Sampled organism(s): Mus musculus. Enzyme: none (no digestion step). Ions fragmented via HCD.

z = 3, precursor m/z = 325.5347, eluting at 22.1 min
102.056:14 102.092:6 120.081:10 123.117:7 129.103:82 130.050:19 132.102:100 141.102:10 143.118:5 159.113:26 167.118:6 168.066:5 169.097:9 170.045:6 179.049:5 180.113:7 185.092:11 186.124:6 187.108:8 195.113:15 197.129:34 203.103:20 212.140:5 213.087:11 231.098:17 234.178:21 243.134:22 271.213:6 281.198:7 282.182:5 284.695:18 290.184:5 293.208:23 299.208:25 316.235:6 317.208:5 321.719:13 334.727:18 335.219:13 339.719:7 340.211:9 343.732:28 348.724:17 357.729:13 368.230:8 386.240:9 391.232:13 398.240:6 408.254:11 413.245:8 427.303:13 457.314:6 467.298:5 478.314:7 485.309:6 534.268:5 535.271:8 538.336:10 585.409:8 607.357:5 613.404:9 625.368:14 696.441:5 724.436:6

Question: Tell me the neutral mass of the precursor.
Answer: From (m/z − 1.00728) × 3 we get 973.582 Da.

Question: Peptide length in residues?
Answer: It has 9 residues.

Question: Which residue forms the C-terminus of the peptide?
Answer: Leucine or isoleucine, L/I.

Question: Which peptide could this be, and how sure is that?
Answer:
- KGIKSVTEL (prob. 99%)

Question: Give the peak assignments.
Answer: 132.102 = y1; 186.124 = b2; 299.208 = b3; 427.303 = b4; 613.404 = b6; 357.729 = b7^2; 243.134 = y2-18; 169.097 = b2-17; 281.198 = b3-18; 282.182 = b3-17; 141.102 = b3-18^2; 696.441 = b7-18; 348.724 = b7-18^2; 413.245 = b8-18^2; 271.213 = a3; 585.409 = a6; 386.240 = internal GIKS; 102.056 = imm. E